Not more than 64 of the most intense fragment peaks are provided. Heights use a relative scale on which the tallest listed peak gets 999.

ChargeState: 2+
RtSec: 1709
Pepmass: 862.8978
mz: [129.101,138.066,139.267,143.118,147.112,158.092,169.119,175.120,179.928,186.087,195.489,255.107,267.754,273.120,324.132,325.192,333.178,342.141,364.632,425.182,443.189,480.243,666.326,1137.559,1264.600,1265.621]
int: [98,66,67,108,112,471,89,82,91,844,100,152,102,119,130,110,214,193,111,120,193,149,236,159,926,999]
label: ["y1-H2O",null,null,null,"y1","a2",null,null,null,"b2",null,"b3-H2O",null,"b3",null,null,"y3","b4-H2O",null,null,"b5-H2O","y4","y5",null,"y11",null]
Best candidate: NASSTPNNSSVWFGEK, probability 90%
Mods: none
Chemical formula: C74H109N21O27
Monoisotopic mass: 1723.7802 Da
Precursor mass error: +0.5 ppm
Share of listed intensity explained: 61%
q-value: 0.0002
Observed mass: 1723.781 Da

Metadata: Recorded for this sample: organism: Helicobacter pylori. Protein digestion was performed with trypsin.